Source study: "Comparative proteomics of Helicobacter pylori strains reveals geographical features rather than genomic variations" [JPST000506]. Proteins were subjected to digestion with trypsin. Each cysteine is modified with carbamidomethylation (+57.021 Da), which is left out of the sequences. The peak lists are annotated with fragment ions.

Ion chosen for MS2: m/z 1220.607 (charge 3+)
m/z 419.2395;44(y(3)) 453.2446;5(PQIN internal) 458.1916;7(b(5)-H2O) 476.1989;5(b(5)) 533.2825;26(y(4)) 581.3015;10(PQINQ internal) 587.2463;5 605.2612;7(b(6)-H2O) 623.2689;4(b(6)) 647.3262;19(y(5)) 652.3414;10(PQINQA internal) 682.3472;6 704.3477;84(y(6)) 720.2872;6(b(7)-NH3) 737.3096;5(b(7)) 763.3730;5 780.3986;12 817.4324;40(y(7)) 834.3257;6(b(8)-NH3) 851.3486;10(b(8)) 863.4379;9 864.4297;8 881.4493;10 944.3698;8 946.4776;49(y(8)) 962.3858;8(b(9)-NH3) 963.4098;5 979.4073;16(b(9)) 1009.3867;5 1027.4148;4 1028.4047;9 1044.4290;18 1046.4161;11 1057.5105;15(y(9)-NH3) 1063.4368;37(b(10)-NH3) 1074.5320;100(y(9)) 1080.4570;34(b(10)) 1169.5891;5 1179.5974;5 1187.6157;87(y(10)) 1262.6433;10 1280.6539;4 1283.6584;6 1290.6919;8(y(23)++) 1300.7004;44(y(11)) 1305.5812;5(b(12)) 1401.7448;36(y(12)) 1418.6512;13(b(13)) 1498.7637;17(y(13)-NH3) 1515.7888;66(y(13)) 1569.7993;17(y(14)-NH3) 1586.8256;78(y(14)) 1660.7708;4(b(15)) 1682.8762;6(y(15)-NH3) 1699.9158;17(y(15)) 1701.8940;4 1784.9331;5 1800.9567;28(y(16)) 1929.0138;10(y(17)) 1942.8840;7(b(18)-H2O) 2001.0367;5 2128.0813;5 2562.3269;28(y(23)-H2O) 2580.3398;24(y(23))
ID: TSTADFNNQTPQINQAQTLANTLIQELGNNPFR
Certainty: near certain, 99%
Elemental formula: C156H247N47O55
Theoretical neutral mass: 3658.7976 Da
Bonds covered: 24 of 32
Protein: Outer membrane beta-barrel protein (HK440_06510, A0AAE7ASZ4)
Position in protein: 410-442
Species: Helicobacter pylori
Observed mass: 3658.799 Da
Order not fixed by the main ion series: T1-D5, P11-Q12, N14-Q15, P31-R33